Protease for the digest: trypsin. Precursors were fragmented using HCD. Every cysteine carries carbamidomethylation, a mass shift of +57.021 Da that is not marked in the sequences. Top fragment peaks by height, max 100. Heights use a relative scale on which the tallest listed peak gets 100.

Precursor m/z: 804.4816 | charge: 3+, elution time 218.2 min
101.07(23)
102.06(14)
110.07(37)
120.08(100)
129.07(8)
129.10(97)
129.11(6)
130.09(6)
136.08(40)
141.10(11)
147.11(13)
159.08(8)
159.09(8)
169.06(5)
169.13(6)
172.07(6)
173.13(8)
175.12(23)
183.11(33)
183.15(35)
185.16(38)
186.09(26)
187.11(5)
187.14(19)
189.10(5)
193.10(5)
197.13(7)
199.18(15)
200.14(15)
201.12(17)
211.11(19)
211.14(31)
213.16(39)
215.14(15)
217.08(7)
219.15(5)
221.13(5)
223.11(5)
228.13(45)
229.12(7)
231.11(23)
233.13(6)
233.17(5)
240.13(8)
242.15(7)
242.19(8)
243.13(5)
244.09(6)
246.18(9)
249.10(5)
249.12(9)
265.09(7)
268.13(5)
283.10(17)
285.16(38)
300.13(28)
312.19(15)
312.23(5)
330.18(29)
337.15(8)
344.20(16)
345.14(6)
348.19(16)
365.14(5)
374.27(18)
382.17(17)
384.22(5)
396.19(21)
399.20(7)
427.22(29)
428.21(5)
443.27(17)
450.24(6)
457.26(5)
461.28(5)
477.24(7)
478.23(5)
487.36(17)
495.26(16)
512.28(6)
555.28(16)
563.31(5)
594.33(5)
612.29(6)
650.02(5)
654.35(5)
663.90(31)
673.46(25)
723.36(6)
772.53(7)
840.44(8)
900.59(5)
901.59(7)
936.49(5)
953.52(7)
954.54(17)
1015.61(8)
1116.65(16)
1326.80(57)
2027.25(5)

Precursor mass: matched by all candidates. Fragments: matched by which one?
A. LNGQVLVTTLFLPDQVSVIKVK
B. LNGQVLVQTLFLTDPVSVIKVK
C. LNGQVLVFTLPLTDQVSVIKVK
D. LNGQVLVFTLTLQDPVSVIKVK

Answer: C
Matched b and y ion counts: 11 for A, 11 for B, 14 for C and 11 for D.

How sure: 99%
Peak assignments: {"imm(F)": 120.08, "y1-H2O": 129.10, "y12": 1326.80, "b2": 228.13, "b3": 285.16, "y12++": 663.90, "VFT-H2O internal": 330.18, "PLTD internal": 427.22, "NGQ internal": 300.13, "y6": 673.46, "imm(Q)": 101.07, "b4-NH3": 396.19, "b2-NH3": 211.11, "y3": 374.27, "y4": 487.36, "b9-H2O": 954.54, "PLTDQ internal": 555.28, "b5-NH3": 495.26, "y10": 1116.65, "VFT internal": 348.19, "a2": 200.14, "TLP internal": 312.19, "y1": 147.11, "y2": 246.18, "y9": 1015.61, "NGQV internal": 399.20, "y7": 772.53, "b5": 512.28, "y1-NH3": 130.09, "TDQ internal": 345.14, "VLV internal": 312.23, "b3-NH3": 268.13, "y8": 900.59, "LVFT internal": 461.28, "PLTDQV internal": 654.35}